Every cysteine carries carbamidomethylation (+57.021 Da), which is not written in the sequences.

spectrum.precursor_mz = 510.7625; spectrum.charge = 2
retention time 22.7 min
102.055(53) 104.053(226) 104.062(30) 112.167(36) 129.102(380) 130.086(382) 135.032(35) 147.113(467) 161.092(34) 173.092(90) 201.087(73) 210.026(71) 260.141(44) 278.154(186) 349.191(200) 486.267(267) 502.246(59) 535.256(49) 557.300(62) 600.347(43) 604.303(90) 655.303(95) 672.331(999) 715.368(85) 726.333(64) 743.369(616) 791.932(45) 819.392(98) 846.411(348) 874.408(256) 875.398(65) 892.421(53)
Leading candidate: RLTDADAMK - 0.85; or other - 0.15
Mods: none
Calculated mass: 1019.5070 Da
Error: +3.4 ppm
Matched intensity: 84%
Measured neutral mass: 1019.510 Da
Residues the ladder does not order: R1-D4
Ion assignments: 672.331 is b6+; 743.369 is b7+; 147.113 is y1+; 130.086 is y1-NH3+; 129.102 is y1-H2O+; 846.411 is y8-H2O+; 486.267 is b4+; 874.408 is b8+; 104.053 is imm M; 349.191 is y3+; 278.154 is y2+; 655.303 is b6-NH3+; 715.368 is a7+; 557.300 is b5+; 502.246 is precursor-NH3++; 535.256 is y5+; 260.141 is y2-H2O+

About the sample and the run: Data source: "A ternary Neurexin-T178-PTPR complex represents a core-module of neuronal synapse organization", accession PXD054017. Species listed for the study: Mus musculus and Rattus norvegicus. Sample conditions: genotype: T178B knockdown (shRNA); treatment: affinity purification with anti-PTPRS; method: Q Exactive HF-X, HCD top25. Protease used: trypsin.